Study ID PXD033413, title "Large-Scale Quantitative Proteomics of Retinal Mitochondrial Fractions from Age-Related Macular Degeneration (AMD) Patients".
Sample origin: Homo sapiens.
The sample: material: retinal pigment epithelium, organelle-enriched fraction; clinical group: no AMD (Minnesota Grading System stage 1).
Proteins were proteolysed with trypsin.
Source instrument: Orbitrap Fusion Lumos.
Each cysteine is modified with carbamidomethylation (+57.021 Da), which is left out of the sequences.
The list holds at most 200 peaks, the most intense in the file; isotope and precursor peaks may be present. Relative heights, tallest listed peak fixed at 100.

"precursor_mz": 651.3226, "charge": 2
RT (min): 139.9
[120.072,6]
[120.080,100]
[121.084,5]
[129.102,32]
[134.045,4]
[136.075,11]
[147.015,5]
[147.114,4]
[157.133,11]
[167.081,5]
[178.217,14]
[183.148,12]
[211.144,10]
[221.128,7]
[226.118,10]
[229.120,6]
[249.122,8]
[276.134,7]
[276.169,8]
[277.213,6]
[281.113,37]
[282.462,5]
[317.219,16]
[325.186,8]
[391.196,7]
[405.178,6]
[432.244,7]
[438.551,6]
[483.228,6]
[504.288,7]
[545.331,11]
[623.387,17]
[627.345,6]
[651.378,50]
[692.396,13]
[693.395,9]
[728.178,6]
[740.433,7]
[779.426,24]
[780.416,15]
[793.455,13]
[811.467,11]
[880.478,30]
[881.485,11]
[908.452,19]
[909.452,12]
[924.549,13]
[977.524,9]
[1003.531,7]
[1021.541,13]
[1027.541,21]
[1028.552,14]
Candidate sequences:
  FKDIFQEIFD | 99%
Modified residues: none
Formula: C63H88N12O18
Precursor mass error: -2.5 ppm
Bonds covered: 6 of 9
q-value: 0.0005
Protein: Isocitrate dehydrogenase [NADP], mitochondrial (IDH2, P48735)
Organism: Homo sapiens
Observed mass: 1300.631 Da
Cleavage: one end was not made by the enzyme
Fragment assignments:
mz,ion
120.080,Imm-F
121.084,Imm-F isotope
134.045,y1
276.169,b2
281.113,y2
391.196,b3
405.178,internal FQE
504.288,b4
908.452,b7
909.452,b7 isotope
1003.531,b8-H2O
1021.541,b8